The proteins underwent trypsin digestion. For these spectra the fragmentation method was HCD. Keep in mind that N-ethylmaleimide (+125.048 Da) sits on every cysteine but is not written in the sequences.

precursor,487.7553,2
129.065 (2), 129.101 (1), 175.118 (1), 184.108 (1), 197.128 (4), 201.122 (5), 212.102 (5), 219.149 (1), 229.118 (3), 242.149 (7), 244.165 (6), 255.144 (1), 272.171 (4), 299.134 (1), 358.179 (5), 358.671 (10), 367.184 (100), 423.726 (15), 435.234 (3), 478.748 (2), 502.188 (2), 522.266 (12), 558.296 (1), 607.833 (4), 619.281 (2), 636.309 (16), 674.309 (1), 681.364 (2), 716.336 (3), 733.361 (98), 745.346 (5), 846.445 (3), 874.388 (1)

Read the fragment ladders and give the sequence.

The neutral mass calculated from the precursor m/z 487.7553 and charge 2+ is 973.496 Da.

y ions read from the C-terminal end; the starting point is water plus a proton (19.018):
y1 175.118: +156.100 = R
y2 272.171: +97.053 = P
y3 435.234: +163.063 = Y
y4 522.266: +87.032 = S
y5 636.309: +114.043 = N
y6 733.361: +97.052 = P
y7 846.445: +113.084 = L/I
Gap between the last y ion and the whole peptide (MH+): 128.06 = a gap that fits Q, or A + G (order open)

b-ion ladder, read starting at the N-terminus, from a single proton (1.007):
b(n) 129.065: +128.058 = a gap that fits Q, or A + G (order open)
b(n) 242.149: +113.084 = L/I

Reading, N- to C-terminus: [gap 128.058]LPNSYPR (unresolved stretches are given as masses). I and L are not distinguished.

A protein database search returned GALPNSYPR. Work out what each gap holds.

128.058: GA, 128.059 by calculation
Its calculated mass is 973.498 Da, and the precursor gives 973.496.

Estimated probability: 99%
What each peak is:
y6^2 367.184
y6 733.361
y5 636.309
y7^2 423.726
y4 522.266
y6-17^2 358.671
b3 242.149
y6-18^2 358.179
internal PN 212.102
y2 272.171
y3 435.234
y6-17 716.336
y7 846.445
y5-17 619.281
p-18^2 478.748
b2 129.065
internal PNS 299.134
y1 175.118
y2-17 255.144
internal PN-28 184.108